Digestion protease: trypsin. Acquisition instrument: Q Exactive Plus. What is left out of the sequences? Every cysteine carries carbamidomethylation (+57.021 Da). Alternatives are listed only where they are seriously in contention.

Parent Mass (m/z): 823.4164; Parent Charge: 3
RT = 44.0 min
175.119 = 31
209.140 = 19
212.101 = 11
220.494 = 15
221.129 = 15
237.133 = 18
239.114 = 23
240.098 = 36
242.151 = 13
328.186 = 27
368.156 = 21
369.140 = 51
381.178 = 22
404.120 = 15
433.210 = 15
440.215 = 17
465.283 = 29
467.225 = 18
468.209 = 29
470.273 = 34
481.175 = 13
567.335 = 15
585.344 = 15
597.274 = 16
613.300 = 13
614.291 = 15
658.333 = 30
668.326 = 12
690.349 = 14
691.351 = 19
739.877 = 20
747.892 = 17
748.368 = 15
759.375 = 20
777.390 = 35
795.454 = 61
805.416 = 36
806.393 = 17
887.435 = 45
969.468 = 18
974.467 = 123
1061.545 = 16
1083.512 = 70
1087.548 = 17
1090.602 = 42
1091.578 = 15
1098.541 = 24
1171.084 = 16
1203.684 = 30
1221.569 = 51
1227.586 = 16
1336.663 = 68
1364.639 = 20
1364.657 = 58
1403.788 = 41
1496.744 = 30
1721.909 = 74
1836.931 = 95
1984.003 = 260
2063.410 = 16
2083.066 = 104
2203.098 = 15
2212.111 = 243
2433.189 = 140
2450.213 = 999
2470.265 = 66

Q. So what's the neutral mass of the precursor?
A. 2467.227 Da = 3 × (m/z − 1.00728).

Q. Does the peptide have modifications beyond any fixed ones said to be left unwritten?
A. No.

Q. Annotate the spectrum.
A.
  175.12 y1
  239.11 b2-H2O
  240.10 b2-NH3
  368.16 b3-H2O
  369.14 b3-NH3
  467.23 b4-H2O
  468.21 b4-NH3
  470.27 y4
  614.29 b5-H2O
  658.33 y6
  691.35 b11 2+
  747.89 b12 2+
  748.37 y13 2+
  759.38 y7
  887.44 y8
  974.47 y9
  1087.55 y10
  1227.59 b10-NH3
  1364.66 b11-NH3
  1721.91 y15
  1836.93 y16
  1984.00 y17
  2083.07 y18
  2212.11 y19

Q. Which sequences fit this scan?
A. QQEVFDLIRDHISQTGMPPTR
Certainty: high
Other possibilities: n/a

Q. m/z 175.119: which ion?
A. The annotation at m/z 175.119 is y1, which stands for the last residue (R), charge 1+.

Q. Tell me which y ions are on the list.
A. y1, y4, y6, y7, y8, y9, y10, y13, y15, y16, y17, y18 and y19.